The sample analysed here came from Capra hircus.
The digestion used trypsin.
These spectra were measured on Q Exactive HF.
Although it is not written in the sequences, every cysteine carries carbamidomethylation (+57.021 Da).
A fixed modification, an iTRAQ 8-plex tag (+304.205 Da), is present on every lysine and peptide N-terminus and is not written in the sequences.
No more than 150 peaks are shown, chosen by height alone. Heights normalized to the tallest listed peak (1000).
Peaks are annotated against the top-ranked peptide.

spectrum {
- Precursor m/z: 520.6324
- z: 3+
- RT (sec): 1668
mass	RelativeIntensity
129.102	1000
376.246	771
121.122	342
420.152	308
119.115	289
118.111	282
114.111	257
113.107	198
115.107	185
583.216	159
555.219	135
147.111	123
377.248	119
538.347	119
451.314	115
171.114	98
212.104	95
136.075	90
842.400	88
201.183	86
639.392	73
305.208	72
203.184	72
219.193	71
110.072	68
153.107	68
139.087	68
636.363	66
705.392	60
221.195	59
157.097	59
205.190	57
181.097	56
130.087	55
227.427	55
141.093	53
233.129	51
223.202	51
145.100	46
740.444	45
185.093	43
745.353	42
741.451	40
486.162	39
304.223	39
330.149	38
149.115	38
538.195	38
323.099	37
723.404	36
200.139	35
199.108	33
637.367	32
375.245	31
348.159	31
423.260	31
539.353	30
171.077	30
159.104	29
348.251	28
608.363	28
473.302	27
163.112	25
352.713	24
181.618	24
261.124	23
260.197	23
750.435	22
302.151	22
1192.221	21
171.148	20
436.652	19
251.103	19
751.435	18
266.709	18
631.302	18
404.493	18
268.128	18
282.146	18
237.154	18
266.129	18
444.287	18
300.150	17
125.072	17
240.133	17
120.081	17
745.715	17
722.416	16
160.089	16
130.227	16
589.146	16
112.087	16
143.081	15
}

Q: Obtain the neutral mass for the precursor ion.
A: Evaluating 3 × (m/z − 1.00728) gives 1558.875 Da.

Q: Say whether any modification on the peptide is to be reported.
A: The answer is no.

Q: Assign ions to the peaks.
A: 451.314 y1; 538.347 y2; 639.392 y3; 740.444 y4; 376.246 b1; 473.302 b2; 636.363 b3; 723.404 b4; 705.392 b4-H2O; 348.251 a1; 608.363 a3; 136.075 imm Y; 305.208 tag ion; 113.107 reporter ion; 114.111 reporter ion; 115.107 reporter ion; 118.111 reporter ion; 119.115 reporter ion; 121.122 reporter ion; 377.248 b1 M+1; 539.353 y2 M+1; 637.367 b3 M+1; 741.451 y4 M+1

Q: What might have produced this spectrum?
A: APYSPTTSK - 99%

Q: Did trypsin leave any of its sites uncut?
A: None were missed.

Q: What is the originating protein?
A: Deubiquitinating protein VCPIP1 (A0A8C2P3T5), residues 806 to 814; number of other genes with the same peptide: 2.

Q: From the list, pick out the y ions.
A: y1, y2, y3 and y4.

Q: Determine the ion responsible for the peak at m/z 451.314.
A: The ion at m/z 451.314 is y1, corresponding to the last residue (K), charge 1+.